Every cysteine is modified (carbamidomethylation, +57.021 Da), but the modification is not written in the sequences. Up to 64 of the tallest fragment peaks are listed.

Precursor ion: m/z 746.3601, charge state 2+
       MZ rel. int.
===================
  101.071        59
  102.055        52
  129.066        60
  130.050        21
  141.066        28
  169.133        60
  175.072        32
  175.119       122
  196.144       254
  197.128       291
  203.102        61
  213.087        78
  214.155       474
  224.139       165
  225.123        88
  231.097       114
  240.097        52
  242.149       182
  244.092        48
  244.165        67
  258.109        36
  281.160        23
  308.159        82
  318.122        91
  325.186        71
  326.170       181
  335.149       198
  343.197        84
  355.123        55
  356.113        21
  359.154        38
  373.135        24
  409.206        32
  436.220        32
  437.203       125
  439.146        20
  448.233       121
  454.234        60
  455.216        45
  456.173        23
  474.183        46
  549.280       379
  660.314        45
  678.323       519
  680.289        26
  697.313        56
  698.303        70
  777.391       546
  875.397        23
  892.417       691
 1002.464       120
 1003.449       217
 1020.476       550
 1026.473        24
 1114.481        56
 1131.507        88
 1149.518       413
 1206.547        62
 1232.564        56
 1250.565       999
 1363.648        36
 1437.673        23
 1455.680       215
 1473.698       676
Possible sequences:
#1 QLTEQDVETICR (almost certain)
Elemental formula: C60H102N18O24S
Error: +1.4 ppm
Explained intensity: 77%
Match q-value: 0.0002
Observed mass: 1490.706 Da
Residues the ladder does not order: none
Peak labels:
  1250.565 y10
  892.417 y7
  1020.476 y8
  777.391 y6
  678.323 y5
  214.155 a2
  1149.518 y9
  549.280 y4
  1003.449 y8-NH3
  335.149 y2
  242.149 b2
  326.170 b3-NH3
  224.139 b2-H2O
  175.119 y1
  448.233 y3
  1002.464 y8-H2O
  231.097 int TE
  318.122 y2-NH3
  1131.507 y9-H2O
  225.123 b2-NH3
  343.197 b3
  213.087 int TE-H2O
  325.186 b3-H2O
  698.303 b6-NH3
  203.102 int TE-CO
  454.234 b4-H2O
  101.071 a1
  697.313 b6-H2O
  1232.564 y10-H2O
  355.123 int EQD-H2O
  240.097 int EQ-H2O
  102.055 imm. E
  244.092 int QD
  474.183 int TEQD
  660.314 y5-H2O
  455.216 b4-NH3
  359.154 int TEQ
  258.109 int EQ
  1363.648 y11
  373.135 int EQD
  1026.473 b9-H2O
  875.397 y7-NH3

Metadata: Digestion: trypsin. Spectrometer: Orbitrap Fusion Lumos.